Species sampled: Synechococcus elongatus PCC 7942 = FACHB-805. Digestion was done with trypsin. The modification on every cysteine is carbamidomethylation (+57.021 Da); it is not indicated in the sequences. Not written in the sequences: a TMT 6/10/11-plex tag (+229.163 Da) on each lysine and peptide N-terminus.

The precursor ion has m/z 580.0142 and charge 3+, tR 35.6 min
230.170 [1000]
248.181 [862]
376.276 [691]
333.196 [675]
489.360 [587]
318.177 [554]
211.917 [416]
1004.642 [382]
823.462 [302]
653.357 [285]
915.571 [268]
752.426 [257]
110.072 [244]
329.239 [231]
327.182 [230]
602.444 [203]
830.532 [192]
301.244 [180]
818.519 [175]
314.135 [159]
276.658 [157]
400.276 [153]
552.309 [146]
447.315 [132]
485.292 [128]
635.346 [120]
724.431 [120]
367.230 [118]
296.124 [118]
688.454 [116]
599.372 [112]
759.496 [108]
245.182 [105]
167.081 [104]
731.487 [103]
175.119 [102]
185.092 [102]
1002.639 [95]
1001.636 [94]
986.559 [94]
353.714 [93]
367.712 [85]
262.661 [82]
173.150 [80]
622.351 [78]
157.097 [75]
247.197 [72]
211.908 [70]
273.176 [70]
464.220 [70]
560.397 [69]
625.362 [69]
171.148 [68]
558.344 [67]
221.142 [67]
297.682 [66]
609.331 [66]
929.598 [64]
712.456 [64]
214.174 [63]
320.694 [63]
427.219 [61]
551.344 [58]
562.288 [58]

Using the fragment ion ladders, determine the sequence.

The neutral mass calculated from the precursor m/z 580.0142 and charge 3+ is 1737.021 Da.

y-ion series, C-terminus onward, starting at 19.018 (water plus a proton):
y1 376.276: +357.258 = K(+229.16)
y2 489.360: +113.084 = L/I
y3 602.444: +113.084 = L/I
y4 731.487: +129.043 = E
y5 818.519: +87.032 = S
y6 915.571: +97.052 = P
Beyond the last y ion, up to the whole peptide (MH+): 822.46 = a stretch of undetermined residues

In the b series, reading runs from the N-terminus and begins at a proton (1.007):
b1 367.230: +366.223 = H with the terminal +229.16
b3 552.309: +185.079 = tentatively A + N, or G + Q, order unknown
b4 653.357: +101.048 = T
b5 752.426: +99.069 = V
b6 823.462: +71.036 = A

Partial sequence: H[185.079]TVAPSELLK. Leu and Ile weigh the same, so both are written L.

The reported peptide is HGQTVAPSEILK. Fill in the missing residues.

185.079 = GQ (calculated 185.080)
The whole peptide comes to 1737.019 Da, against 1737.021 measured.

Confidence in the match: 99%
Identified fragments:
m/z 110.072: immonium H
m/z 230.170: intact tag
m/z 245.182: y2++
m/z 276.658: b3++
m/z 296.124: int PSE-H2O
m/z 314.135: int PSE
m/z 318.177: b4-H2O++
m/z 327.182: b4++
m/z 367.230: b1
m/z 367.712: b5-H2O++
m/z 376.276: y1
m/z 427.219: int PSEI
m/z 485.292: y7-NH3++
m/z 489.360: y2
m/z 552.309: b3
m/z 602.444: y3
m/z 625.362: a4
m/z 635.346: b4-H2O
m/z 653.357: b4
m/z 724.431: a5
m/z 731.487: y4
m/z 752.426: b5
m/z 818.519: y5
m/z 823.462: b6
m/z 915.571: y6